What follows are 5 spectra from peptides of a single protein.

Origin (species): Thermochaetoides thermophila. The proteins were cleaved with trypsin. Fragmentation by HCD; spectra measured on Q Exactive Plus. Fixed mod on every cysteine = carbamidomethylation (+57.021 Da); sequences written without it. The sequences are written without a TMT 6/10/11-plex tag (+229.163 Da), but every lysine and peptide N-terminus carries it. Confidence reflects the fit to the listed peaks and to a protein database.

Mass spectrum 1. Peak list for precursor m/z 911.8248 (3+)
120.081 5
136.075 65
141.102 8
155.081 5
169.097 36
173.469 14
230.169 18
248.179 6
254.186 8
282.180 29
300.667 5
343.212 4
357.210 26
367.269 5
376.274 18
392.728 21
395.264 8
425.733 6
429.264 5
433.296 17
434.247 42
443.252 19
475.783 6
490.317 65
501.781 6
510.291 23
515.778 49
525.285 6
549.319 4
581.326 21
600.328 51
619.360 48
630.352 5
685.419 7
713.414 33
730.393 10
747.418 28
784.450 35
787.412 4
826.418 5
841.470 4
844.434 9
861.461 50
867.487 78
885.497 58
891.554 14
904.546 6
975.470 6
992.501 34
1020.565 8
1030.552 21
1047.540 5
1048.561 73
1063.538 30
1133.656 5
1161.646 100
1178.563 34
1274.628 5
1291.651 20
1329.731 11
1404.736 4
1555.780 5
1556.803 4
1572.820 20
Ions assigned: 376.274: y1 | 433.296: y2 | 490.317: y3 | 619.360: y4 | 747.418: y5 | 861.461: y6 | 992.501: y7 | 1063.538: y8 | 1178.563: y9 | 1291.651: y10 | 1404.736: y11 | 1572.820: y13 | 429.264: b3 | 600.328: b5 | 713.414: b6 | 784.450: b7 | 885.497: b8 | 1048.561: b9 | 1161.646: b10 | 1329.731: b12 | 730.393: y5-17 | 844.434: y6-17 | 975.470: y7-17 | 1274.628: y10-17 | 867.487: b8-18 | 1030.552: b9-18 | 685.419: a6 | 1020.565: a9 | 1133.656: a10 | 141.102: int(PA-28) | 169.097: int(PA) | 282.180: int(LPA) | 395.264: int(LPAI) | 510.291: int(PAILD) | 581.326: int(PAILDA) | 136.075: Y immonium | 230.169: tag ion
Putative peptide: AGAGNIATYLPAILDAMNQEGGK (prob. 0.99)

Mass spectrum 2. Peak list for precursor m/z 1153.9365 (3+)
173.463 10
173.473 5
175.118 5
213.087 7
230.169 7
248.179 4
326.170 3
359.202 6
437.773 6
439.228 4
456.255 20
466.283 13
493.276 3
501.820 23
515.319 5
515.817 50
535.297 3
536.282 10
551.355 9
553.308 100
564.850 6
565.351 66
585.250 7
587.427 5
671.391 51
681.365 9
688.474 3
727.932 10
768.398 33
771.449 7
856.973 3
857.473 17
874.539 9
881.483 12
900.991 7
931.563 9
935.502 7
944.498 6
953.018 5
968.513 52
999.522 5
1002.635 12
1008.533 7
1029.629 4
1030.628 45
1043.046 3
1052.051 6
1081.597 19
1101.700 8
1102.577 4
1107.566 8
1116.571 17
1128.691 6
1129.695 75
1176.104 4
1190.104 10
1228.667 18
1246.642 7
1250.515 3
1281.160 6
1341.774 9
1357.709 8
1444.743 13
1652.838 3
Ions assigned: 175.118: y1 | 359.202: y3 | 456.255: y4 | 553.308: y5 | 681.365: y6 | 768.398: y7 | 881.483: y8 | 968.513: y9 | 1081.597: y10 | 1228.667: y11 | 1357.709: y12 | 1444.743: y13 | 587.427: b1 | 688.474: b2 | 874.539: b4 | 437.773: b4^2 | 931.563: b5 | 466.283: b5^2 | 1030.628: b6 | 515.817: b6^2 | 1129.695: b7 | 565.351: b7^2 | 1341.774: b9 | 671.391: b9^2 | 727.932: b10^2 | 771.449: b11^2 | 857.473: b13^2 | 900.991: b14^2 | 944.498: b15^2 | 1008.533: b16^2 | 1052.051: b17^2 | 1116.571: b18^2 | 1190.104: b19^2 | 1246.642: b20^2 | 439.228: y4-17 | 535.297: y5-18 | 536.282: y5-17 | 935.502: b15-18^2 | 999.522: b16-18^2 | 1043.046: b17-18^2 | 1107.566: b18-18^2 | 1281.160: b21-18^2 | 1002.635: a6 | 1101.700: a7 | 213.087: int(PD) | 326.170: int(PDL) | 585.250: int(PDLSGD) | 230.169: tag ion
Putative peptide: KTGEGVVPDLSGDSSQSEFISISQPPPSR (prob. 0.99)

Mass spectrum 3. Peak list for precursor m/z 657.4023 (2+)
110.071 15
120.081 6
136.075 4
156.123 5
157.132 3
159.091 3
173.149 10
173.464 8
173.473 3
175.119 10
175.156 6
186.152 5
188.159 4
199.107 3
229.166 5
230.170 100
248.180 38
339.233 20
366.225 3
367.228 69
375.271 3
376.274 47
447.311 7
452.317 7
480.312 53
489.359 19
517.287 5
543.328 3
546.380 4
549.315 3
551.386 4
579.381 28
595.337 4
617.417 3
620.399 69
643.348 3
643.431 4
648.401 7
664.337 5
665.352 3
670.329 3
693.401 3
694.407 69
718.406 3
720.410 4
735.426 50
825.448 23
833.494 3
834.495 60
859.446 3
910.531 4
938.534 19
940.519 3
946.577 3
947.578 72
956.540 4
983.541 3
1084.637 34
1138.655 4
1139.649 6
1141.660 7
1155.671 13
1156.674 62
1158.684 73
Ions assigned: 376.274: y1 | 489.359: y2 | 620.399: y3 | 735.426: y4 | 834.495: y5 | 947.578: y6 | 367.228: b1 | 480.312: b2 | 579.381: b3 | 694.407: b4 | 825.448: b5 | 938.534: b6 | 718.406: y4-17 | 339.233: a1 | 452.317: a2 | 551.386: a3 | 910.531: a6 | 648.401: precursor-18^2 | 110.071: H immonium | 230.170: tag ion
Putative peptide: HLVDMLK (prob. 0.99)

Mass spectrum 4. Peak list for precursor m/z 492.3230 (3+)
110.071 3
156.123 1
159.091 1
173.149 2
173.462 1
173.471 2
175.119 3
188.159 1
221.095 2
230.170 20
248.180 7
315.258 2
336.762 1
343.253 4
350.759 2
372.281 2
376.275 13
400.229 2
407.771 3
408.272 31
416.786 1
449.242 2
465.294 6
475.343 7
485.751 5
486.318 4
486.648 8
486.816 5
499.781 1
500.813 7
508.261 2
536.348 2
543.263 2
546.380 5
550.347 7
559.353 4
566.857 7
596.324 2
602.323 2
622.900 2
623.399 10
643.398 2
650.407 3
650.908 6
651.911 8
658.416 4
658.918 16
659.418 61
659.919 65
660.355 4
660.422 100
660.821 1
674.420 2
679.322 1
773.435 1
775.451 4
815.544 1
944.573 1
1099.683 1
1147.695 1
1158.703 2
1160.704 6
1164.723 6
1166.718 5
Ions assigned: 376.275: y1 | 475.343: y2 | 546.380: y3 | 660.422: y4 | 775.451: y5 | 566.857: y6^2 | 343.253: b1 | 350.759: b2^2 | 815.544: b3 | 408.272: b3^2 | 465.294: b4^2 | 500.813: b5^2 | 1099.683: b6 | 550.347: b6^2 | 643.398: y4-17 | 315.258: a1 | 486.318: precursor-18^3 | 486.648: precursor-17^3 | 230.170: tag ion
Putative peptide: LKDNAVK (prob. 0.99)

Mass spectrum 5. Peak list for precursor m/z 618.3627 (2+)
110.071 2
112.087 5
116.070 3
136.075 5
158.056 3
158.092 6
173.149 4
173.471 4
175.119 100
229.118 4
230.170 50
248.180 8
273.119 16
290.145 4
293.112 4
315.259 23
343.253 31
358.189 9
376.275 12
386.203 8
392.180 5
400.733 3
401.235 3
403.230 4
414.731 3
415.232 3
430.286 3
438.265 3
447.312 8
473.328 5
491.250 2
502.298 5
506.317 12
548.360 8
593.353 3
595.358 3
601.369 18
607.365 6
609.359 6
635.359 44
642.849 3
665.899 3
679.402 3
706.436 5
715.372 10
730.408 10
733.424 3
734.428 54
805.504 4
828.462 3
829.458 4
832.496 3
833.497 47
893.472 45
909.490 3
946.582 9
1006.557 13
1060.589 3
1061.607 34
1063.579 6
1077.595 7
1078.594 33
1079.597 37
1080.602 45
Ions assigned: 175.119: y1 | 290.145: y2 | 403.230: y3 | 502.298: y4 | 601.369: y5 | 730.408: y6 | 893.472: y7 | 343.253: b1 | 506.317: b2 | 635.359: b3 | 734.428: b4 | 833.497: b5 | 946.582: b6 | 1061.607: b7 | 158.092: y1-17 | 273.119: y2-17 | 386.203: y3-17 | 315.259: a1 | 607.365: a3 | 706.436: a4 | 805.504: a5 | 609.359: precursor-18^2 | 229.118: int(EV) | 293.112: int(YE) | 392.180: int(YEV) | 491.250: int(YEVV) | 112.087: R-17 immonium | 136.075: Y immonium | 230.170: tag ion
Putative peptide: IYEVVIDR (prob. 0.99)

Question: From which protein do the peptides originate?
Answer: Putative TATA binding protein interacting protein (CTHT_0027780, G0S784, Chaetomium thermophilum).

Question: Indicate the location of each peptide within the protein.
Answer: KTGEGVVPDLSGDSSQSEFISISQPPPSR (455-483), IYEVVIDR (685-692), AGAGNIATYLPAILDAMNQEGGK (995-1017), HLVDMLK (1119-1125), LKDNAVK (1270-1276).

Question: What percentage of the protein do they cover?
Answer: Of the 1353 residues in the protein, the peptides cover 74, or 5%.